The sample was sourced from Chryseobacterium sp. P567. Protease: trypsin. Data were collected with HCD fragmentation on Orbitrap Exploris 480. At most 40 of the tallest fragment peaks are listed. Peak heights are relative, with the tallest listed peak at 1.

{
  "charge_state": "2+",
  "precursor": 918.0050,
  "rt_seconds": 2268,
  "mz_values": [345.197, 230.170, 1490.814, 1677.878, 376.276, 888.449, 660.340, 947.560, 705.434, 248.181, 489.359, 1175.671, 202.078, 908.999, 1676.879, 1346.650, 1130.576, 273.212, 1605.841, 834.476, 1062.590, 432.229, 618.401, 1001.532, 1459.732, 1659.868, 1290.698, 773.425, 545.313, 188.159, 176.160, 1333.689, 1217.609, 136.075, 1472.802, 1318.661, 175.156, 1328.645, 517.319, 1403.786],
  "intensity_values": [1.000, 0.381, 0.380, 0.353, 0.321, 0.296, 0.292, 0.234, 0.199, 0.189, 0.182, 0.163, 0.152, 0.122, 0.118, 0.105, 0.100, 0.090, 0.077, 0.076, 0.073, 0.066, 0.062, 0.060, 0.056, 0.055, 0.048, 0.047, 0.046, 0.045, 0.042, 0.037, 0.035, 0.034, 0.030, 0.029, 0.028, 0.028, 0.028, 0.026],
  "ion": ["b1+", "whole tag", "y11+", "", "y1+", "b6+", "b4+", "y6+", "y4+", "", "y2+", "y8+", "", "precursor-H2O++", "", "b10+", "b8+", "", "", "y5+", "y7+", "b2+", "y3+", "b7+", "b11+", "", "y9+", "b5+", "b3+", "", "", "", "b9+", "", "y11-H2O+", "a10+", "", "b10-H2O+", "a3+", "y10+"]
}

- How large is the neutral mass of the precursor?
  Take the m/z, subtract 1.00728, multiply what remains by 2, and you get 1833.995 Da.

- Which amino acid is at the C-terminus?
  K = lysine.

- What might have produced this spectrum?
  [+229.1629]-N[+0.9840]SLDLDLESEIK[+229.1629]
P(correct): 99%
Lower-ranked matches: none in contention

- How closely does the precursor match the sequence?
  Since the calculated m/z is 918.0061, the error works out to -1.2 ppm.

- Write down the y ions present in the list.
  y1, y2, y3, y4, y5, y6, y7, y8, y9, y10 and y11.

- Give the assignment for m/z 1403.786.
  It is y10+ at m/z 1403.786: the last 10 residues (LDLDLESEIK), charge 1+.

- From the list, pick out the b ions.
  b1, b2, b3, b4, b5, b6, b7, b8, b9, b10 and b11.